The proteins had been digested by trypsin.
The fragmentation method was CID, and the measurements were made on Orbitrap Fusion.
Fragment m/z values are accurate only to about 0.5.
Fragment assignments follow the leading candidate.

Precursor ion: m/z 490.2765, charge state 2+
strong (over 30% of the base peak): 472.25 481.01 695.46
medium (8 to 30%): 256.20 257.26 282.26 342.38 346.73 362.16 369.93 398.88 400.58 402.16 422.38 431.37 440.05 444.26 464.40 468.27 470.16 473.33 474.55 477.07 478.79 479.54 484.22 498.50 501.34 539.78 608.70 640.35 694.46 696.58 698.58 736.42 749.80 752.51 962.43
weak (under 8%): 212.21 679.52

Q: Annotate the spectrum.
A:
p-H2O 2+: 481.01
b7: 698.58
y4: 468.27
y2: 282.26
a3: 256.20
y6-NH3: 679.52

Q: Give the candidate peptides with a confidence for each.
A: ALVDLADPR[Label:13C(6)15N(4)] 95%

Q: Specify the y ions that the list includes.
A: y2 and y4.

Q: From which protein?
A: Neuroendocrine convertase 1 (Pcsk1, P63239), residues 448 to 456.

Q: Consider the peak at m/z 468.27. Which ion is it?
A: m/z 468.27 is labelled y4, which refers to the last 4 residues (ADPR), charge 1+.